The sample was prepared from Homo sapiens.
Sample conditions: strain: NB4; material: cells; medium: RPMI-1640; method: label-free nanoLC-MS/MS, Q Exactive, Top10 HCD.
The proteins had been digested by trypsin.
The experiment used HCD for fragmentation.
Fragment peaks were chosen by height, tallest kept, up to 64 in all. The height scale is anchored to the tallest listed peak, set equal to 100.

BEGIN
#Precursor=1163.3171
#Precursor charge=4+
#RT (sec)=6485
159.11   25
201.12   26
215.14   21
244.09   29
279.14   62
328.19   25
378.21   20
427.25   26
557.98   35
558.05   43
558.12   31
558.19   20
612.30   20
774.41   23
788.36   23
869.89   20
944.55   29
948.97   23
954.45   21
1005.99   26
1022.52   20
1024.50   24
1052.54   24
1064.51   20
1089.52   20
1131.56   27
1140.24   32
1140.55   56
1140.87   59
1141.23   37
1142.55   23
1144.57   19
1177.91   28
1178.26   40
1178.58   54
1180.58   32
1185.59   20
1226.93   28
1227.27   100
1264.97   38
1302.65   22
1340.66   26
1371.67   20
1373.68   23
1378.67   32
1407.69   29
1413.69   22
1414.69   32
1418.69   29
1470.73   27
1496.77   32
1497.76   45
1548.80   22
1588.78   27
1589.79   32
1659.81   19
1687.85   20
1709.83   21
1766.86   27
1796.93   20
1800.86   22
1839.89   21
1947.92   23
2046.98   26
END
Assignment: SVNESLNN[Deamidated]LFITEEDYQALRTSIDAYDNFDNISLAQRLEK
Confidence in the match: doubtful
Alternative assignments: SVNESLN[Deamidated]NLFITEEDYQALRTSIDAYDNFDNISLAQRLEK [doubtful]; SVNESLNNLFITEEDYQ[Deamidated]ALRTSIDAYDNFDNISLAQRLEK [doubtful]; SVNESLNNLFITEEDYQALRTSIDAYDNFDNISLAQRLEK picked at isotope +1 [doubtful]
Neutral mass: 4649.239 Da
Peak identities for the first candidate:
m/z 1227.27: y31^3+ isotope
m/z 1140.24: y29^3+
m/z 1378.67: y35^3+
m/z 944.55: y8
m/z 1407.69: y36^3+
m/z 1226.93: y31^3+
m/z 1177.91: y30^3+
m/z 159.11: a2
m/z 774.41: y13^2+
m/z 948.97: y16^2+
m/z 1839.89: y31^2+
m/z 954.45: b9-H2O
m/z 1709.83: y29^2+
m/z 612.30: b6-H2O